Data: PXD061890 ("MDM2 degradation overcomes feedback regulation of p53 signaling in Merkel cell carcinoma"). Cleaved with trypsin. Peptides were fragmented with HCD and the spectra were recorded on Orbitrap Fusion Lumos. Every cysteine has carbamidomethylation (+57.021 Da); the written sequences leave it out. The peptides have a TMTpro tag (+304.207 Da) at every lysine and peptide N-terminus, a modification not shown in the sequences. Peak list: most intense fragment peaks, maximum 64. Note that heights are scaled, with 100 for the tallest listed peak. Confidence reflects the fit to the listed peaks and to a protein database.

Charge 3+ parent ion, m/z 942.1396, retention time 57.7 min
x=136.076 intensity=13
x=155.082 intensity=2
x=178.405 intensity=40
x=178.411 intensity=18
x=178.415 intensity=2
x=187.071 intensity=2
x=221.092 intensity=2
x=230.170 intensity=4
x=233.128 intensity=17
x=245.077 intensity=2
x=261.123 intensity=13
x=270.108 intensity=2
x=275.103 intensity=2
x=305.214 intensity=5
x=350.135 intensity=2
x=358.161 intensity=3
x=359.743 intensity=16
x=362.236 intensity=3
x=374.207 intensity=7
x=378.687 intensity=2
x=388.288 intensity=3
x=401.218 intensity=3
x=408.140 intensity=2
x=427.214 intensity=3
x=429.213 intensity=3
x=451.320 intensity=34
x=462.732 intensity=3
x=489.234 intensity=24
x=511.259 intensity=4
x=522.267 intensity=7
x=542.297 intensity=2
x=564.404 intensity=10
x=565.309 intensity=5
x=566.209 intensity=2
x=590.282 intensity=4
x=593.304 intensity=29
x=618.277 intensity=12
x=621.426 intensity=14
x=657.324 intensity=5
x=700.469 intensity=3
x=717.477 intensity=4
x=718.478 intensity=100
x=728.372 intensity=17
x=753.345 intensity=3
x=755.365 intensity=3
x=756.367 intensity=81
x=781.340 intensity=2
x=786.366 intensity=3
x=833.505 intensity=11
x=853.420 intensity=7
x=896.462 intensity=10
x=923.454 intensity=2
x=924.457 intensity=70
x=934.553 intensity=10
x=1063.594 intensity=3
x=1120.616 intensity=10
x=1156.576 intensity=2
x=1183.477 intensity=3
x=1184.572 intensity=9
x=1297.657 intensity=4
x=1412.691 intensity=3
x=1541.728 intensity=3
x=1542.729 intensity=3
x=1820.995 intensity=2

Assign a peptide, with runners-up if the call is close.
GCAYPAPYLDEYGETDPGLK
Match probability: 99%
Not ruled out: none

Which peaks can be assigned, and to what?
  718.478 y4
  756.367 b4
  924.457 b6
  451.320 y1
  593.304 b3
  489.234 int. PYLD
  233.128 int. YP-CO
  728.372 a4
  359.743 y4^2
  621.426 y3
  136.076 imm Y
  261.123 int. YP
  618.277 int. PYLDE
  833.505 y5
  896.462 a6
  1120.616 y8
  934.553 y6
  564.404 y2
  1184.572 b8
  522.267 b2
  374.207 int. PYL
  853.420 b5
  657.324 int. PAPYLD
  565.309 a3
  305.214 whole tag
  1297.657 b9
  1412.691 b10
  429.213 int. YPAP
  1542.729 b11 isotope
  1063.594 y7
  1541.728 b11
  700.469 y4-H2O
  358.161 int. LDE
  362.236 b1
  781.340 int. PYLDEY
  542.297 int. PAPYL
  270.108 int. DPG
  155.082 int. PG
  187.071 int. GE
  350.135 int. EYG
  245.077 int. DE
  1156.576 a8
  221.092 int. YG
  408.140 int. DEY

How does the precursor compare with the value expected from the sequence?
The expected m/z is 942.1380, making the error +1.7 ppm.

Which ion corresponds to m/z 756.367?
The ion b4 gives the peak at m/z 756.367; it corresponds to the first 4 residues (GCAY), charge 1+.